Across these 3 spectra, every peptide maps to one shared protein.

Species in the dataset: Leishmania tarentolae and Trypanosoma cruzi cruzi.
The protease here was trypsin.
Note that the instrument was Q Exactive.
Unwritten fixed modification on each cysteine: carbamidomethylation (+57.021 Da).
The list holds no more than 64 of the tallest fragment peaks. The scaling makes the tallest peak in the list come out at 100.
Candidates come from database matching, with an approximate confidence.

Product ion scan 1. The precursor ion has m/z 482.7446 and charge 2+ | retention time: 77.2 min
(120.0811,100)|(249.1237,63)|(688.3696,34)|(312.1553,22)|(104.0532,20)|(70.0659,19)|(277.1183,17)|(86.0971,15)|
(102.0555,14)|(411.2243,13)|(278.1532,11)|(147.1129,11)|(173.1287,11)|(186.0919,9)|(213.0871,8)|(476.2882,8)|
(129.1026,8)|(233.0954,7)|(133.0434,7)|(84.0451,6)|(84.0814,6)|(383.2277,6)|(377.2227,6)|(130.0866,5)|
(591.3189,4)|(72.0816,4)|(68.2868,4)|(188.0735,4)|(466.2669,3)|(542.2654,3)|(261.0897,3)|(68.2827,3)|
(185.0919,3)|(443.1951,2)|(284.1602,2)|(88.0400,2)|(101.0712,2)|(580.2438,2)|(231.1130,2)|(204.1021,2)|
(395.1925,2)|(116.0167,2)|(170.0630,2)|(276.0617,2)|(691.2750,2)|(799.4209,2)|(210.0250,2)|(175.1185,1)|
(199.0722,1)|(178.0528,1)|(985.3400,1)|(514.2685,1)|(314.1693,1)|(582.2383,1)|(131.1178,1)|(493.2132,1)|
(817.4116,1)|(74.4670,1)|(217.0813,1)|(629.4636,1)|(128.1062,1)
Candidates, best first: {"FEPDVVMK": "secure"}
Annotation: 120.08: imm F, 249.12: a2, 688.37: y6, 312.16: int PDV, 104.05: imm M, 70.07: imm P, 277.12: b2, 102.06: imm E, 411.22: int PDVV, 278.15: y2, 147.11: y1, 213.09: int PD, 476.29: y4, 129.10: y1-H2O, 84.05: imm E-H2O, 84.08: imm K-NH3, 377.22: y3, 130.09: y1-NH3, 591.32: y5, 72.08: imm V, 542.27: int PDVVM, 185.09: int PD-CO, 88.04: imm D, 314.17: int DVV, 817.41: y7

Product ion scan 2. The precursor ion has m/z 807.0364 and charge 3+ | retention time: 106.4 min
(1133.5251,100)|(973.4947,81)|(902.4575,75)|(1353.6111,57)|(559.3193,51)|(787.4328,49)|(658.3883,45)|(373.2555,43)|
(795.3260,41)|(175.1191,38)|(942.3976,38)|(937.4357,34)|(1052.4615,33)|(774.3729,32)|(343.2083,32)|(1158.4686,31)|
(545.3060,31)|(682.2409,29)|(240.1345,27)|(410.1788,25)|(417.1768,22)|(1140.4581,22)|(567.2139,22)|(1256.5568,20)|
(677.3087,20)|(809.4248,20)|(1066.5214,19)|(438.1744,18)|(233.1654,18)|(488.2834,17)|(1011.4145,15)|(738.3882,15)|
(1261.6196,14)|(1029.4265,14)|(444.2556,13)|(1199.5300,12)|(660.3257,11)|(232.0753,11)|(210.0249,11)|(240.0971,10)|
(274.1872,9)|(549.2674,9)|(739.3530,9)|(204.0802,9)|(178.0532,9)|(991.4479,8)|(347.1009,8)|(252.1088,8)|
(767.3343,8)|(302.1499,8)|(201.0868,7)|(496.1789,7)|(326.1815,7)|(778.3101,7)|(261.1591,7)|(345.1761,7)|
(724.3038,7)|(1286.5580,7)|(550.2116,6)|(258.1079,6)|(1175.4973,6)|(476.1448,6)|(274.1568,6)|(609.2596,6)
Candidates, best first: {"ADNHEDLFSEKCADEVADVVR": "secure"}
Annotation: 1133.53: y10, 973.49: y9, 902.46: y8, 559.32: y5, 787.43: y7, 658.39: y6, 373.26: y3, 795.33: b7, 175.12: y1, 942.40: b8, 1158.47: b10, 682.24: b6, 410.18: a4, 1140.46: b10-H2O, 567.21: b5, 438.17: b4, 488.28: y4, 1011.41: b9-H2O, 1261.62: y11, 1029.43: b9, 232.08: int CA, 274.19: y2, 739.35: y13²⁺, 204.08: int CA-CO, 347.10: int CAD, 252.11: int NH, 767.33: a7, 496.18: int DNHE, 345.18: int SEK, 1286.56: b11, 476.14: int CADE
Likely co-fragmented peptide: FLKSDFAEQPGFDYNDTTPAR/3 at m/z 807.05, with 261.16: b2, 343.21: y3, 444.26: y4, 545.31: y5, 774.37: y7, 937.44: y8, 1052.46: y9, 1066.52: b9, 1199.53: y10, 1256.56: y11, 1353.61: y12

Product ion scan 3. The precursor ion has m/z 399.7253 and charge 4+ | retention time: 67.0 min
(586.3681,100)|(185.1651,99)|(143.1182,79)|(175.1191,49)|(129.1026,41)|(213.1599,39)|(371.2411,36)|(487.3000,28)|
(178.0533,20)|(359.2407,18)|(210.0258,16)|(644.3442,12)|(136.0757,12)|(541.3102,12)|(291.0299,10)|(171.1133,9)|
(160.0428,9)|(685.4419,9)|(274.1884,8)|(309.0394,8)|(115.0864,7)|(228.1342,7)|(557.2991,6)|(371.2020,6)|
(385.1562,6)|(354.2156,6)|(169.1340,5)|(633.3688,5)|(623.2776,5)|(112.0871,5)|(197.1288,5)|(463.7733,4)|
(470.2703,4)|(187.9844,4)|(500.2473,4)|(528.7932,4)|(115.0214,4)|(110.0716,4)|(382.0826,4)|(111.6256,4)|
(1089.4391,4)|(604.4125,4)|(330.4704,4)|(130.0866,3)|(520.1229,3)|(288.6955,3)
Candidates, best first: {"GLVRDEHRYVPVR": "secure"}
Annotation: 143.12: a2, 175.12: y1, 371.24: y3, 136.08: imm Y, 541.31: b5, 171.11: b2, 274.19: y2, 371.20: int VRD, 354.22: y3-NH3, 633.37: y5, 112.09: imm R-NH3, 463.77: y7²⁺, 500.25: int VRDE, 110.07: imm H
Likely co-fragmented peptide: LVVQLAR/2 at m/z 399.76, with 213.16: b2, 359.24: y3, 487.30: y4, 586.37: y5, 685.44: y6

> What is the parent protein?
Uncharacterized protein (LtaPh_1706900, A0A640KEJ8, Leishmania tarentolae).

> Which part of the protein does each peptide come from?
GLVRDEHRYVPVR (289-301), ADNHEDLFSEKCADEVADVVR (341-361), FEPDVVMK (367-374).

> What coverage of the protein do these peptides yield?
Of the 416 residues in the protein, the peptides cover 42, or 10%.